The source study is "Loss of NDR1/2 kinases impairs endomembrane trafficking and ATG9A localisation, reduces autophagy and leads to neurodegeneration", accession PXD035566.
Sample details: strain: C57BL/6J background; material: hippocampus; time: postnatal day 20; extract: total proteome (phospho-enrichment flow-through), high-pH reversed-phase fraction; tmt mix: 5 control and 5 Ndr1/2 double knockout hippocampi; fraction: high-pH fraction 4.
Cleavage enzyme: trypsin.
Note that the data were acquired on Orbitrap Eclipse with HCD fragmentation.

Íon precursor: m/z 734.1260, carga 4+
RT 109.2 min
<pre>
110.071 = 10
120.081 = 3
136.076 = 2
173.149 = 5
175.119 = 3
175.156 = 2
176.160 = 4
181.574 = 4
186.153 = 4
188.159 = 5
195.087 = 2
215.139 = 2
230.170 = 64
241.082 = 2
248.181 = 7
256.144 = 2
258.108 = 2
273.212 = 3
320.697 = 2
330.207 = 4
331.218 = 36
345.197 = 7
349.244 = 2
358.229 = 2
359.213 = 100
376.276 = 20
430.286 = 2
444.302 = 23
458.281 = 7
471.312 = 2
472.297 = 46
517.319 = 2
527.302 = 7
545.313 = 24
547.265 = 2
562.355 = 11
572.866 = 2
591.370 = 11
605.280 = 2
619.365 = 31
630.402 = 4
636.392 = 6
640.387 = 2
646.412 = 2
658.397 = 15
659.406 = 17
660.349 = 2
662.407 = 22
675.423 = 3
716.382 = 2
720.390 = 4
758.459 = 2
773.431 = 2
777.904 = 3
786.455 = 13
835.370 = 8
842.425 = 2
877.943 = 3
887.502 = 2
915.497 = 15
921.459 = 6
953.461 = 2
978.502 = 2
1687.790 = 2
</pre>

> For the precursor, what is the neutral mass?
From (m/z − 1.00728) × 4 we get 2932.475 Da.

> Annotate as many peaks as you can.
- immonium H, 110.071
- immonium F, 120.081
- tag ion, 230.170
- y3²⁺, 330.207
- b1, 345.197
- y1, 376.276
- a2, 430.286
- b2, 458.281
- a3, 517.319
- b3-H2O, 527.302
- b3, 545.313
- y2, 562.355
- a4, 630.402
- b4-H2O, 640.387
- b4, 658.397
- y3, 659.406
- a5, 758.459
- b5, 786.455
- a6, 887.502
- b6, 915.497
- y14-CH4SO²⁺, 921.459
- y14²⁺, 953.461
- precursor³⁺, 978.502

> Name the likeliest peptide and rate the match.
[TMT6plex]-DLSLQEISAEDM[Oxidation]AFREGHPWK[TMT6plex]
Confidence: 99%

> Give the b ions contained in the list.
b1, b2, b3, b4, b5 and b6.

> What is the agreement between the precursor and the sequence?
With a calculated m/z of 734.1271, the error comes to -1.6 ppm.

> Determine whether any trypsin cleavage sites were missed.
Uncut after R15; total 1.

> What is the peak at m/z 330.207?
Ion y3²⁺ is the peak at m/z 330.207: the last 3 residues (PWK), charge 2+.